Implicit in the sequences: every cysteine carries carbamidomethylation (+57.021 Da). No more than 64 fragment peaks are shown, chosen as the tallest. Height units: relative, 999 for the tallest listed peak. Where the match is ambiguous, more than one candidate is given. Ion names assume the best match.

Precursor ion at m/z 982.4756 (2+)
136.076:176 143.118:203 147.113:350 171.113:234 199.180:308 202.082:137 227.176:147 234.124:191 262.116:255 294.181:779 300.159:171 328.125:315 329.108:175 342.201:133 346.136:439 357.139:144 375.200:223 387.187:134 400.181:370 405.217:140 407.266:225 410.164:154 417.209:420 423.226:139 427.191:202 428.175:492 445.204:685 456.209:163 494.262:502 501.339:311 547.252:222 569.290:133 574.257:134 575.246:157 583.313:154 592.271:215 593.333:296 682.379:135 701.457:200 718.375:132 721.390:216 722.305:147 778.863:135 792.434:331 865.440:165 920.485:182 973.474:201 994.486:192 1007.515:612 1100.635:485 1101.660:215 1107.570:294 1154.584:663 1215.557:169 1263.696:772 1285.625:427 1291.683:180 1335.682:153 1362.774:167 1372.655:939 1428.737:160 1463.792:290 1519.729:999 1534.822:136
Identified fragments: y1 (147.113), y2 (294.181), y3 (423.226), y4 (494.262), y5 (593.333), y6 (721.390), y8 (920.485), y9 (1007.515), y10 (1154.584), y11 (1285.625), y12 (1372.655), y13 (1519.729), b4 (346.136), b5 (445.204), b6 (592.271), y3-18 (405.217), b4-18 (328.125), b4-17 (329.108), b5-18 (427.191), b5-17 (428.175), b6-18 (574.257), b6-17 (575.246), a5 (417.209), int VA-28 (143.118), int VA (171.113), int SN (202.082)
Rank 1: SGSNVFSMFSQAQVAEFK [90%]
PTMs: none | Formula: C87H130N22O28S | Bonds covered: 13 of 17 | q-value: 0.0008 | Source protein: EF-hand domain-containing protein (PSYICH_LOCUS14767, A0A9P0D530) | Protein positions: 41-58 | Taxon: Psylliodes chrysocephalus | Order taken from the database: S1-N4, Q11-A12

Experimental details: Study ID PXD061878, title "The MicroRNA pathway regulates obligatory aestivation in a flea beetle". The sample originates from Psylliodes chrysocephalus. Experimental condition: material: whole body, adult females (pool of 4). Proteolysis was carried out with trypsin. The mass spectrometer used was Q Exactive, with HCD as the fragmentation method.